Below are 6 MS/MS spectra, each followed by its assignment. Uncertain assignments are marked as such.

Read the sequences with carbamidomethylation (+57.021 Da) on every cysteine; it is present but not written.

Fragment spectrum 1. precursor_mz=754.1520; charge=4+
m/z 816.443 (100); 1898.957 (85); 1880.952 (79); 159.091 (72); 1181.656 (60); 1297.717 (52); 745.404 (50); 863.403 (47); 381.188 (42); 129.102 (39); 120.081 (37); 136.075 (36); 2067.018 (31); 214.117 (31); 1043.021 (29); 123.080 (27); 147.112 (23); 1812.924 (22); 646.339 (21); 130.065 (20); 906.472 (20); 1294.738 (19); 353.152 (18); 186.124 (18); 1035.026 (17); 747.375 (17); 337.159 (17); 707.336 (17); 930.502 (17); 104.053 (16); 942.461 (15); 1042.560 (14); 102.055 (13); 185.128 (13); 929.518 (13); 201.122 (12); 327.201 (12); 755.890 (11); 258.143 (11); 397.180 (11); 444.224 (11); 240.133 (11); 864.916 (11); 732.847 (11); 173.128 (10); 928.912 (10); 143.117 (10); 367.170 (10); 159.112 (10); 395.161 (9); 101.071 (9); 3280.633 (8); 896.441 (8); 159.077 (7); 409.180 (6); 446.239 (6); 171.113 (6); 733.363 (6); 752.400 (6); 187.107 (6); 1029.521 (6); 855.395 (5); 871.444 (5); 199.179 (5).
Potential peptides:
  KAVVVTGFGPFGEHTVNASWIAVQELEK | 90%
Molecular formula: C139H213N35O40; Calculated mass: 3012.5709 Da; Mass error: +2.6 ppm; Precursor neutral mass: 3012.579 Da
Annotation: y(1) (147.11) | y(5) (646.34) | y(6) (745.40) | y(7) (816.44) | y(8) (929.52) | y(18)++ (1029.52) | b(18)++ (906.47) | b(19) (1898.96) | b(20)++ (1043.02) | y(1)-H2O (129.10) | y(2)-H2O (258.14) | y(2)-NH3++ (130.07) | b(15)-NH3++ (755.89) | b(19)-H2O (1880.95) | b(20)-H2O (2067.02) | int. AV-CO (143.12) | int. TG (159.08) | int. AV (171.11) | int. VT-CO (173.13) | int. IA (185.13) | int. VN-CO (186.12) | int. VT (201.12) | int. VN (214.12) | imm Q (101.07) | imm E (102.06) | imm F (120.08) | imm W (159.09)

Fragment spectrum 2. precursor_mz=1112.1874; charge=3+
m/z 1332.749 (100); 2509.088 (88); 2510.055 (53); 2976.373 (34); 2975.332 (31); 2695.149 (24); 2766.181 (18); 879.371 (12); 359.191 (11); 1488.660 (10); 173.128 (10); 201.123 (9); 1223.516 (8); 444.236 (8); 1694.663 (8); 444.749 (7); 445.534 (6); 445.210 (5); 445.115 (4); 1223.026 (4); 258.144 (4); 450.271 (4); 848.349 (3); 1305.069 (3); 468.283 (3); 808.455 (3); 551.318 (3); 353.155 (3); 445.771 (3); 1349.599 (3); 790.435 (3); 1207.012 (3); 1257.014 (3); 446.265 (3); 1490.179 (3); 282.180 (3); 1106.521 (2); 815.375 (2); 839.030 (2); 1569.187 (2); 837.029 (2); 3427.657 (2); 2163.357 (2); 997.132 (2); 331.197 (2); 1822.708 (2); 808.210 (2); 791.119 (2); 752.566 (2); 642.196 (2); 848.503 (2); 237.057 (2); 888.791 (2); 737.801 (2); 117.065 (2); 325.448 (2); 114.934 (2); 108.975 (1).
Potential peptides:
  TVGTPIASVPGSTNTGTVPGSEKDSDPM[Oxidation]ETEEK | 60%
Precursor neutral mass: 3333.540 Da
Annotation: y(7) (879.37) | y(24) (2509.09) | y(26) (2695.15) | y(27) (2766.18) | y(29) (2976.37) | y(29)++ (1488.66) | b(2) (201.12) | b(3) (258.14) | b(4) (359.19) | y(7)-CH4SO (815.38) | b(6)-H2O (551.32) | b(9)-H2O (808.46) | a(2) (173.13) | a(4) (331.20) | parent-NH3+++ (1106.52) | int. PIA (282.18) | int. PIASV (468.28)

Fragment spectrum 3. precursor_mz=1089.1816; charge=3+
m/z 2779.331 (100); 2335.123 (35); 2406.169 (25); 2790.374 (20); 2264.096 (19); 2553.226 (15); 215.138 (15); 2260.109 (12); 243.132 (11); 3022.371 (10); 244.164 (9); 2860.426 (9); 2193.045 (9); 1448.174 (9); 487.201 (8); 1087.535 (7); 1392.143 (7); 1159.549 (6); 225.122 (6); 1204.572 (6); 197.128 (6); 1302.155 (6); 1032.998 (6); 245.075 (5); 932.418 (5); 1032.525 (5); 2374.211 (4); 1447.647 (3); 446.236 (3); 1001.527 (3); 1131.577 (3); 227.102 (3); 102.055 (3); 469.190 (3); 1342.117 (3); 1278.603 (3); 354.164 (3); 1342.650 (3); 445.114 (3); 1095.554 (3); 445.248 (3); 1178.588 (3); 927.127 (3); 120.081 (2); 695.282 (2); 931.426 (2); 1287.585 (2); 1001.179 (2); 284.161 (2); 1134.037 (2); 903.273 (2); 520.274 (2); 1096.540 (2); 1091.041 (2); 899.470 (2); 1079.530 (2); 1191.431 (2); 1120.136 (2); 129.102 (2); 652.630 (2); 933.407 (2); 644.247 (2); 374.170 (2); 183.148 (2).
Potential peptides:
  ELEDPEFAAAETLDRTGSVLENGVSDFEPK | 90%
Molecular formula: C141H217N35O54; Calculated mass: 3264.5310 Da; Mass error: -2.5 ppm; Precursor neutral mass: 3264.523 Da
Annotation: y(2) (244.16) | y(4) (520.27) | y(20) (2193.05) | y(21) (2264.10) | y(22) (2335.12) | y(23) (2406.17) | y(24) (2553.23) | y(26) (2779.33) | b(2) (243.13) | b(4) (487.20) | b(28) (3022.37) | y(1)-H2O (129.10) | y(22)-NH3++ (1159.55) | b(2)-H2O (225.12) | b(3)-H2O (354.16) | b(4)-H2O (469.19) | b(6)-H2O (695.28) | a(1) (102.06) | a(2) (215.14) | int. PE (227.10) | int. ED (245.08) | int. PEF (374.17) | imm F (120.08)

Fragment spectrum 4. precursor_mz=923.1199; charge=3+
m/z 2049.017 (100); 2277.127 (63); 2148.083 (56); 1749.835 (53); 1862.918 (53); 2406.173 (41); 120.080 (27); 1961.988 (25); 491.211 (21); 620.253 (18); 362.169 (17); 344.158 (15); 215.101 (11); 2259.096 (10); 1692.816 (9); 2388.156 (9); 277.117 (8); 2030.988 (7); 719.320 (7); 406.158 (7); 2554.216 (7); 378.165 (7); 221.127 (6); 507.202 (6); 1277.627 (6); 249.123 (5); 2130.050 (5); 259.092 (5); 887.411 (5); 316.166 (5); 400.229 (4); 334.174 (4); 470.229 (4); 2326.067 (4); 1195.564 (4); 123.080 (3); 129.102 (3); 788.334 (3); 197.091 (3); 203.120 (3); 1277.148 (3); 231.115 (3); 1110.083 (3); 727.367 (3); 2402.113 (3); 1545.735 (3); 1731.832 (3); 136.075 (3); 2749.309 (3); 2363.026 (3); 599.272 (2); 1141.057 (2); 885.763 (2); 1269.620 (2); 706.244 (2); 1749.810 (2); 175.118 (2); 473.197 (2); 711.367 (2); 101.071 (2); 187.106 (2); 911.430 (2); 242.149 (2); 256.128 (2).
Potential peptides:
  [Acetyl]-ATFEEVSVLGFEEFDKAVKEHEGK | 99%
Molecular formula: C125H187N29O42; Calculated mass: 2766.3388 Da; Mass error: -0.4 ppm; Precursor neutral mass: 2766.338 Da
Annotation: y(4) (470.23) | y(5) (599.27) | y(6) (727.37) | y(13) (1545.74) | y(14) (1692.82) | y(15) (1749.84) | y(16) (1862.92) | y(17) (1961.99) | y(18) (2049.02) | y(19) (2148.08) | y(20) (2277.13) | y(21) (2406.17) | b(2) (215.10) | b(3) (362.17) | b(4) (491.21) | b(5) (620.25) | b(6) (719.32) | y(1)-H2O (129.10) | y(15)-H2O (1731.83) | y(21)-H2O (2388.16) | b(2)-H2O (197.09) | b(3)-H2O (344.16) | b(4)-H2O (473.20) | b(8)-H2O (887.41) | a(2) (187.11) | a(3) (334.17) | int. TF-CO (221.13) | int. TF (249.12) | int. EE (259.09) | int. FE (277.12) | int. TFE (378.17) | int. FEE (406.16) | int. TFEE (507.20) | imm F (120.08)

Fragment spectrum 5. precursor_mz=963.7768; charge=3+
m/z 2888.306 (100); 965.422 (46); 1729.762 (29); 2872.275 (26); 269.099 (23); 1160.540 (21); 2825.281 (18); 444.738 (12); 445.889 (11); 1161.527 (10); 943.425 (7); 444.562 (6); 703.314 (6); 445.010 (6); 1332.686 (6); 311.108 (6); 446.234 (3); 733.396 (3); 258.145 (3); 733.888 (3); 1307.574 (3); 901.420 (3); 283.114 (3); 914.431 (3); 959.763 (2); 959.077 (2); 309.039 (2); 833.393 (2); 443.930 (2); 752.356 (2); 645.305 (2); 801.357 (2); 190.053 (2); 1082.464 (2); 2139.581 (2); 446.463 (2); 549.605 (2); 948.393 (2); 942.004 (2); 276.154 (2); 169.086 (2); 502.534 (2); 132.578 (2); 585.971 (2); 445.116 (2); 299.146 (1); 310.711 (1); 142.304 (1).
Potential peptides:
  [Acetyl]-M[Oxidation]EEGGRDKTPVQSQQPSATTPSGADEK | 90%
Molecular formula: C116H189N35O49S; Calculated mass: 2888.3094 Da; Mass error: -0.3 ppm; Precursor neutral mass: 2888.309 Da
Annotation: y(2) (276.15) | y(7) (703.31) | y(12) (1160.54) | y(15)++ (752.36) | y(18)++ (914.43) | b(1) (190.05) | b(14)++ (801.36) | b(15) (1729.76) | b(25)++ (1307.57) | y(2)-H2O (258.15)

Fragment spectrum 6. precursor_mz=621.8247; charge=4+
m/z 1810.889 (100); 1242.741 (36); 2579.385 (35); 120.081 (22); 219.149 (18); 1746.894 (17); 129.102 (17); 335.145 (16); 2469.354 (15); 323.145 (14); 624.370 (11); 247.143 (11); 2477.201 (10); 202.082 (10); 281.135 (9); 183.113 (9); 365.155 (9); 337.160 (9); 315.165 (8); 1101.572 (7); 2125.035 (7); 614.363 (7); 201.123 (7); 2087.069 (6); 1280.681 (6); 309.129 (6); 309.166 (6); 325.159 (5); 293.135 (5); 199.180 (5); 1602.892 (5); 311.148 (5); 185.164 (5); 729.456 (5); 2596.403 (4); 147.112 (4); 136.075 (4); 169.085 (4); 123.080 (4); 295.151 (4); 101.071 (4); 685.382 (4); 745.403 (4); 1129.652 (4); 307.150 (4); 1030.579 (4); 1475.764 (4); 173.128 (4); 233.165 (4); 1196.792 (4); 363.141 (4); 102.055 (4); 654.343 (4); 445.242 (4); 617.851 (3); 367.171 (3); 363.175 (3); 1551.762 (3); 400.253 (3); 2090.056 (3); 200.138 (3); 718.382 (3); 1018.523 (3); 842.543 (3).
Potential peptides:
  VFISNIPYDMKWQAIKDLM[Oxidation]R | 30%
  VFISNIPYDM[Oxidation]KWQAIKDLMR | 30%
Precursor neutral mass: 2483.270 Da
Annotation for the leading candidate: y(11)++ (718.38) | y(14) (1810.89) | y(17) (2125.04) | b(2) (247.14) | y(5)-CH4SO (614.36) | y(14)-CH4SO (1746.89) | a(2) (219.15) | int. ISN (315.17) | imm Q (101.07) | imm F (120.08) | imm Y (136.08)

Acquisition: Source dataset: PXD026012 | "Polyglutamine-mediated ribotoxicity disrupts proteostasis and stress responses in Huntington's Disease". Organisms in this study: Homo sapiens and Mus musculus. Enzymatic digestion was performed using trypsin. Charge deconvolution was applied to those fragments whose charge was readable.